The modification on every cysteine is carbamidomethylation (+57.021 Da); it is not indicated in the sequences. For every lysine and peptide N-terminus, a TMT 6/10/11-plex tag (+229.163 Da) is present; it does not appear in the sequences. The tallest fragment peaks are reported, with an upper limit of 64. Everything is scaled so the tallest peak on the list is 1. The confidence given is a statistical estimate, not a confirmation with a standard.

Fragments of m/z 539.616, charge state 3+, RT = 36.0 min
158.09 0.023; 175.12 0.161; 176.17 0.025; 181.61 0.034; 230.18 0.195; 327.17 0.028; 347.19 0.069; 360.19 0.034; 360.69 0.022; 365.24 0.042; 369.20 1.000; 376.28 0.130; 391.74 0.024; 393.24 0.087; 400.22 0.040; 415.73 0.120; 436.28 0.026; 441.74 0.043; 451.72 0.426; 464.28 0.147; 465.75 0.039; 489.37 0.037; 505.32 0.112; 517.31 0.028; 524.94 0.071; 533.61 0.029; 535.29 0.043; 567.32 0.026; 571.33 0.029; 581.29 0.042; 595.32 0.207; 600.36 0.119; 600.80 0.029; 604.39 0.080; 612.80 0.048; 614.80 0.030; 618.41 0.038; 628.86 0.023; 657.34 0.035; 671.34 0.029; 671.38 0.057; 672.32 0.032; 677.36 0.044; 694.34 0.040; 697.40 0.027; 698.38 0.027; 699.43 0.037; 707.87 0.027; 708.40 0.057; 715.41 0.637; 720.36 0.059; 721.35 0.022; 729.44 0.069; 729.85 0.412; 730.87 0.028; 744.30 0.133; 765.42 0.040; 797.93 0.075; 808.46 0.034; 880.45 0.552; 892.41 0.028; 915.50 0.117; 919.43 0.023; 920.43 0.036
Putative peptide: YAMIGDPTGALTR + a sodium ion in place of a proton (+21.982 Da) (site open)
Posterior probability: 0.90
Protein match: Alkyl hydroperoxide reductase C (ahpC, P0AE10); Residues: 94-106
Labelled peaks:
- y7+, 715.41
- b3+, 595.32
- y1+, 175.12
- b2+, 464.28
- y6-H2O+, 600.36
- b1+, 393.24
- b4+, 708.40
- y12++, 612.80
- a1+, 365.24
- b5+, 765.42
- p-H2O+++, 533.61
- y9-NH3+, 892.41
- y5+, 517.31
- PTGA internal, 327.17
- y7-NH3+, 698.38
- y7-H2O+, 697.40
- a3+, 567.32
- a2+, 436.28
- y1-NH3+, 158.09

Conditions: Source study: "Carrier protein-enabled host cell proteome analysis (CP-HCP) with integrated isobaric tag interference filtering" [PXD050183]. Sample: Escherichia coli. The sample: strain: DH5-alpha; material: cell lysate digest; medium: LB broth. Enzyme used for proteolysis: trypsin. Fragmentation was carried out by HCD, with Orbitrap Fusion as the instrument.